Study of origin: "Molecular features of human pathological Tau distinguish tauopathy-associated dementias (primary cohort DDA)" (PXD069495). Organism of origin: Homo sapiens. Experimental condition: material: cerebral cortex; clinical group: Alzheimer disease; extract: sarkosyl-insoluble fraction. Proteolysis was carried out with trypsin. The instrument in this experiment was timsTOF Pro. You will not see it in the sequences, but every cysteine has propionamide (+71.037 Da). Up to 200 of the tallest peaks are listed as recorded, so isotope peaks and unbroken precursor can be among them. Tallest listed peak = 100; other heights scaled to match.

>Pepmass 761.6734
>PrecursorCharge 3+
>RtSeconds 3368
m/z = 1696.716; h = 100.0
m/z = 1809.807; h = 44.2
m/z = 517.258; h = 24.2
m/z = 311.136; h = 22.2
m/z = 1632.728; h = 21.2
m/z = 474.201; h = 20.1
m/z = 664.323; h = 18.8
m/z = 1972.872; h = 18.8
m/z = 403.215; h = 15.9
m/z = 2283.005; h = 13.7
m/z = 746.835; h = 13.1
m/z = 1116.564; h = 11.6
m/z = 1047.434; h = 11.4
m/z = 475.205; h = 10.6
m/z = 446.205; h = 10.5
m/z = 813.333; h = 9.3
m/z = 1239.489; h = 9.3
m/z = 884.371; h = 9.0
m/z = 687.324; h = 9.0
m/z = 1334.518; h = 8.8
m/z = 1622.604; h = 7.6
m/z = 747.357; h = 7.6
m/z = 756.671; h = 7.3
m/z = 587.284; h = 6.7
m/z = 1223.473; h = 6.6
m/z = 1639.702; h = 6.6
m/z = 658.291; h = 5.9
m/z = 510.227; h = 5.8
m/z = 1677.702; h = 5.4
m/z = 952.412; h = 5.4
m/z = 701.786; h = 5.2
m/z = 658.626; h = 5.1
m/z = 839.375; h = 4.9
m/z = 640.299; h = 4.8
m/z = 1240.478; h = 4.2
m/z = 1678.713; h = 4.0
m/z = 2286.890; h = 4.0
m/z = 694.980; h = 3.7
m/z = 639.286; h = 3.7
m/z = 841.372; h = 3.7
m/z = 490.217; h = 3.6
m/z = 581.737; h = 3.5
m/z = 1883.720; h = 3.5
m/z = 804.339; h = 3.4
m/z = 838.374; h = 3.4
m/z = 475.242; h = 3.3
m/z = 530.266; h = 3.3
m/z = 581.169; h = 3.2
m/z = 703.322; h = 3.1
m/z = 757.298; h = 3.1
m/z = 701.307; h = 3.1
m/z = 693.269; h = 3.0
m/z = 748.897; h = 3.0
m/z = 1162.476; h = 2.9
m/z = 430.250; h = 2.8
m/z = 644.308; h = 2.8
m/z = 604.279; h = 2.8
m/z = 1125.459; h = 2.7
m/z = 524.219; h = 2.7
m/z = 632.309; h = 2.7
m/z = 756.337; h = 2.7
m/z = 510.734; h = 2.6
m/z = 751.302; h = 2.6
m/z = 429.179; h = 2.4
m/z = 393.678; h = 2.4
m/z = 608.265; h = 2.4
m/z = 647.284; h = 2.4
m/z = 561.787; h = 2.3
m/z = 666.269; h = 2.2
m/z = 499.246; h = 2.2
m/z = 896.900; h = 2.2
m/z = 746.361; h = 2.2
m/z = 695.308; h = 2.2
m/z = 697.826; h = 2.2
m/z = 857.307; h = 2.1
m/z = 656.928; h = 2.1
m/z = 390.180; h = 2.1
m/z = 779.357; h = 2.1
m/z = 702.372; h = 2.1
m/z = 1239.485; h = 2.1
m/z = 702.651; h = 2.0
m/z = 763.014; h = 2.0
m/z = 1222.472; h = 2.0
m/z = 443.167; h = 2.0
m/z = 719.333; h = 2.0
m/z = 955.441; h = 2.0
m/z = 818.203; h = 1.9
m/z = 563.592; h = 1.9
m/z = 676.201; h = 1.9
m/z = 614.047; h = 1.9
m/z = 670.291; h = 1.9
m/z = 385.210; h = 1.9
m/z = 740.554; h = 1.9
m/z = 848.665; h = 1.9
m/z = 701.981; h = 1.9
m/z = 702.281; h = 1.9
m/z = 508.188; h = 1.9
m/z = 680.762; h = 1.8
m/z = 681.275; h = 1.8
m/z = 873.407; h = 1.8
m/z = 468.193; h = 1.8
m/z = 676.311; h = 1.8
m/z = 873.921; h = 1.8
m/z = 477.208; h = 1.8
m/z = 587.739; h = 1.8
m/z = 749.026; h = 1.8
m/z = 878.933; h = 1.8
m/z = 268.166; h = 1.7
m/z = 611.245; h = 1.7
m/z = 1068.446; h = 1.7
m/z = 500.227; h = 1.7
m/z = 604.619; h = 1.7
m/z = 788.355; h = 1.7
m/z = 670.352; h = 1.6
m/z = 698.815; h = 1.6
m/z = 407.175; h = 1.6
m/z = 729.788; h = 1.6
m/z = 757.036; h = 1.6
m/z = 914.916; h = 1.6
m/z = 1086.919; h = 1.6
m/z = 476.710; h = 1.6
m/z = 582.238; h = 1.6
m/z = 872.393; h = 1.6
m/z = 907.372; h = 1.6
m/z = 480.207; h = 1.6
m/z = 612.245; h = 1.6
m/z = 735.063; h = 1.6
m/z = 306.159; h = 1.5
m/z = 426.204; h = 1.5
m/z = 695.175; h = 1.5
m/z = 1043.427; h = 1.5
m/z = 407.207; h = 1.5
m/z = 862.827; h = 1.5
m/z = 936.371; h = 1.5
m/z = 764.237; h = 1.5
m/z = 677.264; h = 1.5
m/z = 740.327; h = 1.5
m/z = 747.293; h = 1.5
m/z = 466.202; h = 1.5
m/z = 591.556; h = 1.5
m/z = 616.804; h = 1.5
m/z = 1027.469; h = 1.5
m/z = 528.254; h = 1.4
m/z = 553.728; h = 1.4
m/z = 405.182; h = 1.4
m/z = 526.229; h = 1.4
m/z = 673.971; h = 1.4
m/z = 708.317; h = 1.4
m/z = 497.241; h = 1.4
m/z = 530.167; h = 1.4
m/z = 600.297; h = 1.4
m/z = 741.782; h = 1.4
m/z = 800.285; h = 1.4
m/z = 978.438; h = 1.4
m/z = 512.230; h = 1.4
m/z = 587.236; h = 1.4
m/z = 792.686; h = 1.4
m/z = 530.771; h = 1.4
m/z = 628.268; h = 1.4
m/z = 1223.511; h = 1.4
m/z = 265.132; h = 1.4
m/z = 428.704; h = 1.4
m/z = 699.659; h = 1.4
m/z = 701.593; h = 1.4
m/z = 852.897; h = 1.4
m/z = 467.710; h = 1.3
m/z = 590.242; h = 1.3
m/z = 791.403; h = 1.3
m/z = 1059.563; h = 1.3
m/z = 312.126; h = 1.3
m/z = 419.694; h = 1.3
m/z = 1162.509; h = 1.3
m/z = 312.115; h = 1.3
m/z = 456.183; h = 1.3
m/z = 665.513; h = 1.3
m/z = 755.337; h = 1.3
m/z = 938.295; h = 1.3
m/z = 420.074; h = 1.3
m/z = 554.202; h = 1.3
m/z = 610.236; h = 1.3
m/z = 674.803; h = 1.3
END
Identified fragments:
  311.136 b3+
  405.182 int(LGM(ox)S)
  446.205 a4+
  456.183 b4-H2O+
  474.201 b4+
  475.205 b4+ isotope
  475.242 y3+
  530.266 y8++
  530.771 y8++ isotope
  587.284 b5+
  644.308 b6+
  658.291 y16+++
  658.626 y16+++ isotope
  670.291 y5-NH3+
  687.324 y5+
  703.322 y11++
  746.835 y12++
  838.374 b15-H2O++
  896.900 y15-NH3++
  978.438 y16-NH3++
  1116.564 y9+
  1632.728 y14-CH4SO+
  1639.702 y13+
  1696.716 y14+
  1809.807 y15+
  1972.872 y16+
  2283.005 parent+
Peptide matches:
* (pyro)-QAQYLGM(ox)SCDGPFKPDHYR - secure, 99%
Mods: cyclisation to pyroglutamate on the N-terminus and oxidation on M7 | Error: +4.3 ppm | Intensity explained: 44% | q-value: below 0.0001 | Taxon: Homo sapiens | Measured neutral mass: 2281.998 Da | Residues the ladder does not order: Q1-Q3, C9-D10, P12-K14, P15-D16, H17-R19